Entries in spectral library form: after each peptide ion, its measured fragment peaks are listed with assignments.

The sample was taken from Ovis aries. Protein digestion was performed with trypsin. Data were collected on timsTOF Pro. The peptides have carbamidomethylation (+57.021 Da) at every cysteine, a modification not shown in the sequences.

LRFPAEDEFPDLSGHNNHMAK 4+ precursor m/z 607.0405
* 1207.532 11
* 1106.493 11
* 1077.526 11
* 958.469 82 = b8
* 931.472 17
* 930.490 12
* 921.388 13
* 852.384 13
* 851.394 25 = y7
* 849.382 13
* 829.420 39 = b7
* 765.889 11
* 757.422 17
* 736.317 14
* 731.417 11
* 715.353 11
* 714.329 21 = y6
* 686.409 29
* 680.373 12
* 673.273 14
* 660.805 100 = y12++
* 653.817 11
* 652.306 14 = y12-NH3++
* 648.328 16
* 613.287 20
* 612.796 11
* 612.284 13 = y11++
* 602.285 13
* 585.353 71 = b5
* 584.580 17
* 579.302 11
* 579.235 12
* 578.756 18
* 563.240 12
* 556.269 12
* 555.780 27
* 554.766 39 = y10++
* 552.239 15
* 544.226 11
* 521.761 15
* 516.289 15
* 514.744 11
* 504.219 12
* 498.727 38
* 498.229 11 = y9++
* 494.196 13
* 486.718 16
* 486.242 18 = y4
* 482.223 16
* 474.216 13
* 473.722 13
* 470.226 14 = int. PDLSG
* 469.736 14
* 442.230 15
* 441.540 29
* 441.417 13
* 440.877 18 = y12+++
* 440.284 12
* 417.260 41 = b3
* 406.853 11
* 367.195 11
* 288.192 13
* 242.756 11
* 236.102 13
ID confidence: high, 99%

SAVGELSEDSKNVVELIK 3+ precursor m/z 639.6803
* 1123.547 15
* 1110.582 23
* 1052.560 17
* 988.464 18
* 984.469 18
* 976.429 26
* 966.528 33
* 881.497 21
* 880.474 45
* 879.991 35 = y16++
* 839.484 17
* 831.950 45
* 831.731 16
* 830.447 100 = y15++
* 821.429 21 = y15-H2O++
* 806.945 18
* 801.930 28 = y14++
* 781.921 23
* 772.392 28
* 768.498 19
* 752.463 21
* 752.378 16
* 750.392 15
* 737.928 28
* 737.410 39 = y13++
* 709.344 15
* 695.356 19
* 693.846 56
* 687.805 15
* 686.845 22
* 680.871 52 = y12++
* 671.857 25 = y12-H2O++
* 643.353 15
* 634.962 17
* 628.842 23 = y11-NH3++
* 628.328 35
* 624.392 15
* 610.674 22
* 602.366 17
* 601.395 17 = y5
* 581.998 16
* 579.788 36
* 573.311 21
* 572.842 31 = y10++
* 557.221 15
* 554.381 23
* 553.291 21
* 537.864 22
* 532.705 38
* 520.343 33
* 516.563 18
* 516.318 32
* 515.317 20 = y9++
* 502.322 45 = y4
* 495.261 26
* 494.742 18
* 477.787 19
* 448.683 32
* 446.197 19
* 427.219 22
* 373.282 27 = y3
* 312.155 26
* 303.167 15
* 274.107 16
ID confidence: high, 99%

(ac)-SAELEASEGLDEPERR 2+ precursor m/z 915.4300
* 1655.720 20 = b15
* 1423.741 15
* 1341.461 27
* 1261.674 44
* 1260.663 14
* 1065.550 25
* 954.462 30 = y8-NH3
* 940.840 30
* 928.536 25
* 920.106 25
* 918.009 14
* 917.788 52
* 906.423 50 = prec-H2O++
* 905.950 17
* 901.923 15
* 898.458 19
* 831.433 25
* 801.447 35
* 800.437 27
* 790.327 27
* 785.360 39
* 784.360 28 = y6-NH3
* 777.656 34
* 772.381 14
* 730.317 23 = b7
* 723.681 16
* 714.370 28
* 712.319 47 = b7-H2O
* 688.376 15
* 687.398 60
* 687.355 100
* 686.353 22 = y5
* 685.148 22
* 684.297 35
* 671.751 14
* 670.608 17
* 656.304 17
* 648.347 26
* 645.303 14
* 643.282 49 = b6
* 629.800 14 = y11++
* 626.282 14
* 599.270 31
* 594.789 15
* 579.623 25
* 557.311 100 = y4
* 549.257 20
* 540.276 36 = y4-NH3
* 524.259 36
* 496.717 25
* 489.985 17
* 487.263 15
* 486.754 86
* 486.249 22 = y8++
* 469.200 14
* 452.213 16
* 443.237 18 = y3-NH3
* 443.214 74 = b4
* 415.219 28 = a4
* 406.222 19
* 398.173 30
* 334.177 16
* 331.221 23 = y2
* 330.130 40 = b3
ID confidence: high, 99%